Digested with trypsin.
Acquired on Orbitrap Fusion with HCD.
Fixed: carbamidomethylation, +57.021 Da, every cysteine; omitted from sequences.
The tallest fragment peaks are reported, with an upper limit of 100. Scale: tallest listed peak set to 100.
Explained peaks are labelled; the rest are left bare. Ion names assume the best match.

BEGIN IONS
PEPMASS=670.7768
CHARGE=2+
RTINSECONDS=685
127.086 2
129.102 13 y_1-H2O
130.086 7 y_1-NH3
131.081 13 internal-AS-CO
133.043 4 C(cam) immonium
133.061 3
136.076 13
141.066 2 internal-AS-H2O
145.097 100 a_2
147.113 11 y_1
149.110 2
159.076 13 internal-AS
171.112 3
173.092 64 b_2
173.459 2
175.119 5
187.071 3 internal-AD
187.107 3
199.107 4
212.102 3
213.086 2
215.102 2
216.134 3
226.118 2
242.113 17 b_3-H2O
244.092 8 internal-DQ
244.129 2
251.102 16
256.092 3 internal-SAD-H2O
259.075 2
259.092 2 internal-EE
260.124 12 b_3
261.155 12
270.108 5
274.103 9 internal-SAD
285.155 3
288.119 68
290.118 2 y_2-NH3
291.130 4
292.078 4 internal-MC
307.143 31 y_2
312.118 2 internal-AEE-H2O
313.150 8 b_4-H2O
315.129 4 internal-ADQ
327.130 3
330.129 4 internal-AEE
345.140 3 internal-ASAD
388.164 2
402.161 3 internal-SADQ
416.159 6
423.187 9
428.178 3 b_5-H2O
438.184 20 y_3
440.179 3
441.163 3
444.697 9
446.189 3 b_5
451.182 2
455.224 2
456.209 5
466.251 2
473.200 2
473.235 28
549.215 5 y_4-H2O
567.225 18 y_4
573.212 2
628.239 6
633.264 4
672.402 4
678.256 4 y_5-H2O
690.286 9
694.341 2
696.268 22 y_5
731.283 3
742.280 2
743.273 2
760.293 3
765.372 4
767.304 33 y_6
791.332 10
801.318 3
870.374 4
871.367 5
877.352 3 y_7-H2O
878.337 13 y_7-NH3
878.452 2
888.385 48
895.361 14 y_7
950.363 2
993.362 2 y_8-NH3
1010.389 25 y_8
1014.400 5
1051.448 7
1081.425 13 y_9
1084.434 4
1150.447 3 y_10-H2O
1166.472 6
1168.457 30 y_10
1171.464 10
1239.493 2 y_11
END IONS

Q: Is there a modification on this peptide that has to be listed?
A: No reportable modification.

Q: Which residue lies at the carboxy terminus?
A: K, lysine.

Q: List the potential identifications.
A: TASADQAEEMCK
Chance of being right: 99%
Alternatives: none close

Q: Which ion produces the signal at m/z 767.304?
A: The ion at m/z 767.304 is y_6, corresponding to the last 6 residues (AEEMCK), charge 1+.

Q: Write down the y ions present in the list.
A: y1, y2, y3, y4, y5, y6, y7, y8, y9, y10 and y11.

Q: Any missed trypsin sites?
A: No missed cleavages.

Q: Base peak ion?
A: Identity of m/z 145.097: a_2 - the first 2 residues (TA), charge 1+, minus CO.